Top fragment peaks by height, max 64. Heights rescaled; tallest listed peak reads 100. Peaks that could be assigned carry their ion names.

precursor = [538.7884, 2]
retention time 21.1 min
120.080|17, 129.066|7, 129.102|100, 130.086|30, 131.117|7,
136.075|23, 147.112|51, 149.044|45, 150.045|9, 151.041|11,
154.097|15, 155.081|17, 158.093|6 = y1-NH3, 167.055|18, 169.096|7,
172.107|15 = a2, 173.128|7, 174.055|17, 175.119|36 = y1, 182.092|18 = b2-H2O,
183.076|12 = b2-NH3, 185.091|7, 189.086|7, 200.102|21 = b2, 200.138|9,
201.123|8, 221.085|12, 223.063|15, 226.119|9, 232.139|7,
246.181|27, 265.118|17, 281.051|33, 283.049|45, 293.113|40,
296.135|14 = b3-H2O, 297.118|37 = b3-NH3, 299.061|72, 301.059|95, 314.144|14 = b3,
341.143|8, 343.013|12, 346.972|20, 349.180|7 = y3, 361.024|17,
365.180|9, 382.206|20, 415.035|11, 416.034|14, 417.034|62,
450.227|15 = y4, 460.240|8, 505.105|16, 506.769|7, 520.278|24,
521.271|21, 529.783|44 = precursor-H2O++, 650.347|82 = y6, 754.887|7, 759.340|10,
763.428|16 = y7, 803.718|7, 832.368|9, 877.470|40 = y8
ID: QANILSTSSR
Confidence: near certain
Next best: -
Formula: C43H77N15O17
Calculated mass: 1075.5622 Da
Precursor mass error: +0.1 ppm
Backbone bonds with an ion: 6 of 9
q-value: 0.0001
Neutral mass: 1075.562 Da

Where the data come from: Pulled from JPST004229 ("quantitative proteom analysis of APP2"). The sample was obtained from Arabidopsis thaliana. The study examines how Rubisco large subunit (RbcL) in Arabidopsis is processed at its N-terminus by chloroplast aminopeptidases (MetAP1C, AMPP2) and the acetyltransferase GNAT7. It asks how disrupting this pathway affects Rubisco assembly, stimulation and stability. This dataset is a quantitative proteome analysis related to AMPP2. The proteins were cleaved with trypsin. Instrument and fragmentation method: Orbitrap Exploris 480, HCD.